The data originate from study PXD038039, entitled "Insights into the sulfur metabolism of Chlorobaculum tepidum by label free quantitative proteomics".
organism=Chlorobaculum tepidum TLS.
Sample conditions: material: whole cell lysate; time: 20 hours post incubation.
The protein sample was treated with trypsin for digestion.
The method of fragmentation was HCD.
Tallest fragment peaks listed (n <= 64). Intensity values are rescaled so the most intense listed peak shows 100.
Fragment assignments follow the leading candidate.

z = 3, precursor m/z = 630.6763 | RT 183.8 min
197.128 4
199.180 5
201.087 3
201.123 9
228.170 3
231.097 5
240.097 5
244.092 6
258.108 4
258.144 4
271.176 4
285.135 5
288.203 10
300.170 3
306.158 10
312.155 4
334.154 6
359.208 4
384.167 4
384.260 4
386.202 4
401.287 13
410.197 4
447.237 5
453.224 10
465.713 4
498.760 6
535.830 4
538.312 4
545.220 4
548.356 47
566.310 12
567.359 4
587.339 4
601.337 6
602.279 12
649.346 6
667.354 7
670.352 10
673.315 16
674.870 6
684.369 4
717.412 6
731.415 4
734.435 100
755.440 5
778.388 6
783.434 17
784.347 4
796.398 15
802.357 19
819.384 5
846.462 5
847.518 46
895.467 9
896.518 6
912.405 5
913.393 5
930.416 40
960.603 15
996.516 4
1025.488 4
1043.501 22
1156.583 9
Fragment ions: y2 +LR at 288.20, y3 +L at 401.29, y4 +F at 548.36, y5 +W at 734.44, y6 +L at 847.52, y7 +L at 960.60, b2 +KE at 258.14, b3 +Q at 386.20, b5 +TD at 602.28, b6 +A at 673.32, b7 +E at 802.36, b8 +Q at 930.42, b8^2+ at 465.71, b9 +L at 1043.50, b10 +L at 1156.58, y2-17 at 271.18, y3-17 at 384.26, y5-17 at 717.41, y5-17^2+ at 359.21, b7-18 at 784.35, b8-18 at 912.41, b8-17 at 913.39, b9-18 at 1025.49, internal AE at 201.09, internal EQ-18 at 240.10, internal EQ at 258.11, internal LW at 300.17, internal WF-28 at 306.16, internal WF at 334.15, internal LWF at 447.24
Candidate peptides: {"KEQTDAEQLLWFLLR": "99%"}
Calculated monoisotopic mass: 1889.0047 Da | Organism: Chlorobaculum tepidum | Measured neutral mass: 1889.007 Da